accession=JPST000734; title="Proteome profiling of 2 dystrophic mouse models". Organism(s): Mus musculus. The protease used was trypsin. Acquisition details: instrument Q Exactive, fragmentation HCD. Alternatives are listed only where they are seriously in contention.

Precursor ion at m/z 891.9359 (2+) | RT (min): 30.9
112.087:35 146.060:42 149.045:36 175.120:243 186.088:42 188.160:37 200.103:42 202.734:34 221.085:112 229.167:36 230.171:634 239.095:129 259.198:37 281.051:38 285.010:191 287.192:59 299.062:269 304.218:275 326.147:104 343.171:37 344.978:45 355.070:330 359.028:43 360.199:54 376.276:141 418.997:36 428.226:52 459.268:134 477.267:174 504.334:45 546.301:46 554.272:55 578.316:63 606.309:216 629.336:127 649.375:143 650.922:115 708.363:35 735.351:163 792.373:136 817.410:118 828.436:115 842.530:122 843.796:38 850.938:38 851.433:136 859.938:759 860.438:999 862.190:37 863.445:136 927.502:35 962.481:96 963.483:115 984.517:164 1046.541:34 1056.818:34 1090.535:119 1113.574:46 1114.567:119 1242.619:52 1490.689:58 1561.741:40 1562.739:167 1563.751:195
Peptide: (tmt)-GW(kyn)EEGVAQM(ox)SVGQR
Confidence in the match: fairly confident, 90%
Elemental formula: C71[13C]4H120N21[15N]O26S
Error: +0.2 ppm
Bond coverage: 11 of 13
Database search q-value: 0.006
Protein match: Peptidyl-prolyl cis-trans isomerase FKBP1A (Fkbp1a, P26883)
Location: 59-72
Organism: Mus musculus
Order taken from the database: V6-A7, G12-Q13
Peaks accounted for:
112.087 35 Imm-R-NH3
146.060 42 ?
149.045 36 ?
175.120 243 y1
186.088 42 ?
188.160 37 ?
200.103 42 ?
202.734 34 ?
221.085 112 ?
229.167 36 ?
230.171 634 intact tag
239.095 129 ?
259.198 37 a1
281.051 38 ?
285.010 191 ?
287.192 59 b1
299.062 269 ?
304.218 275 ?
326.147 104 ?
343.171 37 y3-NH3
344.978 45 ?
355.070 330 ?
359.028 43 ?
360.199 54 y3
376.276 141 ?
418.997 36 ?
428.226 52 ?
459.268 134 y4
477.267 174 b2
504.334 45 ?
546.301 46 y5
554.272 55 ?
578.316 63 a3
606.309 216 b3
629.336 127 y6-CH4SO
649.375 143 ?
650.922 115 ?
708.363 35 ?
735.351 163 b4
792.373 136 b5
817.410 118 ?
828.436 115 y8-CH4SO
842.530 122 ?
843.796 38 ?
850.938 38 ?
851.433 136 ?
859.938 759 p-CH4SO^2+
860.438 999 p-CH4SO^2+ M+1
862.190 37 ?
863.445 136 ?
927.502 35 y9-CH4SO
962.481 96 b7
963.483 115 b7 M+1
984.517 164 y10-CH4SO
1046.541 34 ?
1056.818 34 ?
1090.535 119 b8
1113.574 46 ?
1114.567 119 ?
1242.619 52 ?
1490.689 58 ?
1561.741 40 ?
1562.739 167 ?
1563.751 195 ?